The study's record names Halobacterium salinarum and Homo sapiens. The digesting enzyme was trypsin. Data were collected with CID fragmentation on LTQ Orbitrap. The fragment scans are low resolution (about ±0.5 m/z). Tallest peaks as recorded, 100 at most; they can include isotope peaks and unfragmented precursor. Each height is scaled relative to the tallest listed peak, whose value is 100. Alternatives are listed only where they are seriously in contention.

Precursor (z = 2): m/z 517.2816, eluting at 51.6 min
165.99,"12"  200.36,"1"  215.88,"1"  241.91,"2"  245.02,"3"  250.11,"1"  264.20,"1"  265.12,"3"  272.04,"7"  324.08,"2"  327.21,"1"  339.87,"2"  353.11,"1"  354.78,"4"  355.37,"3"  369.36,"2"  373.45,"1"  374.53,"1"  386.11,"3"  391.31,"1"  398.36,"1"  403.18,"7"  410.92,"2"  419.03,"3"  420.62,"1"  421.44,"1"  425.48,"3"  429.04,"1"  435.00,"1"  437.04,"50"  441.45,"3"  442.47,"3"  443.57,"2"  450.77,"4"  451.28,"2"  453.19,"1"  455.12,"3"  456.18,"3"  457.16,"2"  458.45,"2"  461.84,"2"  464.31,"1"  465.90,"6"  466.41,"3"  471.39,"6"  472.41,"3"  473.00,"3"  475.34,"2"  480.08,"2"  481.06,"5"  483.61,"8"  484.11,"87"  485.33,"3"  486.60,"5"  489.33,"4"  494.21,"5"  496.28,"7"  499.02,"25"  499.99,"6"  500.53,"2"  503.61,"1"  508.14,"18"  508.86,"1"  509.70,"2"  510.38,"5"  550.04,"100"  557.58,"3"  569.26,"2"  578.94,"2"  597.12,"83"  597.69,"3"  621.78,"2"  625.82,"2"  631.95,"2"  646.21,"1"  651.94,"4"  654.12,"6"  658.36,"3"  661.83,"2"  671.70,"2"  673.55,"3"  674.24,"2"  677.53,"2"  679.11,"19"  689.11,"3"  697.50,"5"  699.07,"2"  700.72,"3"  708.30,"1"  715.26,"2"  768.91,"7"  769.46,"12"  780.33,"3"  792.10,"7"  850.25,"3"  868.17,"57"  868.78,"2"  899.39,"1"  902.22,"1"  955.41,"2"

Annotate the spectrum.
y1 at 165.99 | y2 at 265.12 | y4-H2O at 419.03 | y4 at 437.04 | b5 at 484.11 | prec-H2O(2+) at 508.14 | y5 at 550.04 | b6 at 597.12 | b7 at 654.12 | y6 at 679.11 | b8 at 769.46 | y7 at 792.10 | b9-H2O at 850.25 | b9 at 868.17

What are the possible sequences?
#1 AGILEIGDVF, firm

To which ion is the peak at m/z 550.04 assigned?
m/z 550.04 is assigned as y5, that is, the last 5 residues (IGDVF), charge 1+.